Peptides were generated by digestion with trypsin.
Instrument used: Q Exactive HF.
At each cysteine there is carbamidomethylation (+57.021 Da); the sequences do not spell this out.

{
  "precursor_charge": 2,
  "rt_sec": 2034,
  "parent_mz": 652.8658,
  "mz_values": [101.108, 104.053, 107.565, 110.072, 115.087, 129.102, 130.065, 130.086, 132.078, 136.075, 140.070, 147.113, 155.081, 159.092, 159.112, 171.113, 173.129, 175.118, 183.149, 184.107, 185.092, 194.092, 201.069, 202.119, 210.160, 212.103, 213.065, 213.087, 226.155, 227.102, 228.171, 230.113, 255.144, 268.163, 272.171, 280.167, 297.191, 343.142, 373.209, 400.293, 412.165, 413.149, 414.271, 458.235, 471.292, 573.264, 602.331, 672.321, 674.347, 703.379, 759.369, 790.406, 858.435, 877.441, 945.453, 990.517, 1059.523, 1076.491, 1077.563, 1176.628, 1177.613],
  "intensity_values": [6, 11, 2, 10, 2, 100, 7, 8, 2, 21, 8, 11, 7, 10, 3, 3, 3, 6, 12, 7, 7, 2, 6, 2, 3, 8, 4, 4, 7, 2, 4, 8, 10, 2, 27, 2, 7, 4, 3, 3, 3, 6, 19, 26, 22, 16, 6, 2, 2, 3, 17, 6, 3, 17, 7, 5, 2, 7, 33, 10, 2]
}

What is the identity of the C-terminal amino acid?
Lysine [K].

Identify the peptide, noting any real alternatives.
1. KVSLSSTMGPGLK	0.99

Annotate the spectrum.
101.108 a1, 104.053 immonium M, 129.102 y1-H2O, 130.086 y1-NH3, 147.113 y1, 210.160 b2-H2O, 212.103 int(GPG), 228.171 b2, 268.163 int(PGL), 297.191 b3-H2O, 343.142 int(MGPG), 414.271 y4, 471.292 y5, 602.331 y6, 703.379 y7, 790.406 y8, 877.441 y9, 990.517 y10, 1077.563 y11, 1176.628 y12

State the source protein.
Large ribosomal subunit protein uL1 (rplA, A0A1I7ND19, Hyphomicrobium facile), residues 225 to 237.

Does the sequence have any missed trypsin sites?
The number of missed sites is 1: after K1.